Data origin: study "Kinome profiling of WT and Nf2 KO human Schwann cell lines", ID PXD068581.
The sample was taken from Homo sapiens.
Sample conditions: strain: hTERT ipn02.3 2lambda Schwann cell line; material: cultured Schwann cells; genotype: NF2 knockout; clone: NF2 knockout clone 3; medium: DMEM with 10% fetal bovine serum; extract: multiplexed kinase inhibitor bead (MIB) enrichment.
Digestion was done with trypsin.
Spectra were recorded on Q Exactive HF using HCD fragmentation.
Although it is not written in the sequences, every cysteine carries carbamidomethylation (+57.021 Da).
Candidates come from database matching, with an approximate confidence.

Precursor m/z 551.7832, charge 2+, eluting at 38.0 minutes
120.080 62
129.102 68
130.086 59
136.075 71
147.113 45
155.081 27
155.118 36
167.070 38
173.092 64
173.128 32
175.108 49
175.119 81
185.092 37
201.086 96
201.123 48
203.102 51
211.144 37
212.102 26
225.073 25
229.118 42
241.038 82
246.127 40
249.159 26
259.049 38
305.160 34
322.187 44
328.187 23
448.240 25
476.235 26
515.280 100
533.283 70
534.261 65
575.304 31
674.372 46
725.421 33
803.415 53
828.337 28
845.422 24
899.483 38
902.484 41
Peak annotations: 129.102 = y1-H2O | 130.086 = y1-NH3 | 147.113 = y1 | 173.092 = a2 | 201.086 = b2 | 201.123 = y2-NH3 | 328.187 = internal-VEV | 476.235 = y4 | 575.304 = y5 | 674.372 = y6 | 803.415 = y7 | 902.484 = y8
Candidate sequences:
* AEVEVVEEAK - 99%
Explained intensity: 32%
Backbone bonds with an ion: 6 of 9
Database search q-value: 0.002
Species: Homo sapiens
Observed mass: 1101.552 Da